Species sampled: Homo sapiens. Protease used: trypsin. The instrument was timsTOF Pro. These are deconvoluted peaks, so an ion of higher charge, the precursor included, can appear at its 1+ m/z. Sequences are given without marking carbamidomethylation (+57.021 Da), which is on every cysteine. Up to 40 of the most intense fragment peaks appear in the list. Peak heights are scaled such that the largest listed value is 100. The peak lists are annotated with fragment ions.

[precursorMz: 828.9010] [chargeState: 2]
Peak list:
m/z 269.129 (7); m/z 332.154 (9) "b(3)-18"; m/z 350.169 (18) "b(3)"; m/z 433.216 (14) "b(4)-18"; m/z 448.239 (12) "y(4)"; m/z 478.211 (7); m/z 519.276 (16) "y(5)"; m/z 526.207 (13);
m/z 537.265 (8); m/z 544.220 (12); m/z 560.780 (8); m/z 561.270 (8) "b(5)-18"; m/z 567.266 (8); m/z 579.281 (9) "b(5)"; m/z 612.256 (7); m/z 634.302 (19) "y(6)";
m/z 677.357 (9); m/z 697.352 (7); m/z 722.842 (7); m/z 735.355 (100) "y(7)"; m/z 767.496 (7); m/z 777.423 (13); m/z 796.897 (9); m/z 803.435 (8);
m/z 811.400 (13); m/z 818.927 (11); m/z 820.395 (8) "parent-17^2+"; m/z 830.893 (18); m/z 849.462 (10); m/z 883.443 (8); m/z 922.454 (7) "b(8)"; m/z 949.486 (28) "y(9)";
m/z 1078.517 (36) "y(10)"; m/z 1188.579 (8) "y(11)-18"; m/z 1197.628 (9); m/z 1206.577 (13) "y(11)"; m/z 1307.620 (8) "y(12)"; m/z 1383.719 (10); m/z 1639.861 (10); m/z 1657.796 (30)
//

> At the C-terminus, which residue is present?
Lysine (K)

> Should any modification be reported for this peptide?
Yes, it bears deamidation on N10.

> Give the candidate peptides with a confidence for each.
TFTTQETITN[Deamidated]AETAK
Reliability: secure